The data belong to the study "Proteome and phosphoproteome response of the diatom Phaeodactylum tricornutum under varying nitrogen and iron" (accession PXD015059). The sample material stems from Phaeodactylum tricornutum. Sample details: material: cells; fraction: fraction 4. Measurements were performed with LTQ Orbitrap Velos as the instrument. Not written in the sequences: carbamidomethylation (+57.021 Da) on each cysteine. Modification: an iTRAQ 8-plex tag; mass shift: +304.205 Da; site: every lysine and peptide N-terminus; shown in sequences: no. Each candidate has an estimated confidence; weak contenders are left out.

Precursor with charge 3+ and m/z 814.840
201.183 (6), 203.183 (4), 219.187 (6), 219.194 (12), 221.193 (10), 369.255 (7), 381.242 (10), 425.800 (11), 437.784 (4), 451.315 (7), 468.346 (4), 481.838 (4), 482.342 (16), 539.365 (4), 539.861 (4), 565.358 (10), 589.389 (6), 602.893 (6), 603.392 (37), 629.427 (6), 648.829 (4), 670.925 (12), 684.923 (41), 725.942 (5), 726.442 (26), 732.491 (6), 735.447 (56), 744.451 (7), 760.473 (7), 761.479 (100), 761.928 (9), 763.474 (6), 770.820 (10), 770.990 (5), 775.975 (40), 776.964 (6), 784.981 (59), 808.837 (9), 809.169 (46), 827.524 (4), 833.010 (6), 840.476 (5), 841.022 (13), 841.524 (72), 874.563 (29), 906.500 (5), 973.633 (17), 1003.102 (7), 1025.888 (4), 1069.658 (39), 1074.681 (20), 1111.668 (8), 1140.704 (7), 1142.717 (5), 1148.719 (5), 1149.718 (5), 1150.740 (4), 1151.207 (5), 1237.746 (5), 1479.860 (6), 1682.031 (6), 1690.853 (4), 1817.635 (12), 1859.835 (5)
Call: KLINQYTVLPVKN
Confidence: 0.99
Backbone bonds with an ion: 10 of 12
Precursor neutral mass: 2441.498 Da
Peak identities: 761.479 y4 | 841.524 b9^2 | 784.981 b8^2 | 735.447 b7^2 | 809.169 parent-NH3^3 | 684.923 b6^2 | 775.975 b8-H2O^2 | 603.392 b5^2 | 874.563 y5 | 726.442 b7-H2O^2 | 1074.681 y7 | 973.633 y6 | 482.342 b3^2 | 425.800 b2^2 | 381.242 y4^2 | 565.358 y2 | 808.837 parent-H2O^3 | 369.255 b1^2 | 744.451 y4-NH3 | 1682.031 b9 | 833.010 b9-NH3^2 | 629.427 internal PVK | 1237.746 y8 | 437.784 y5^2 | 539.861 b4^2 M+1 | 539.365 b4^2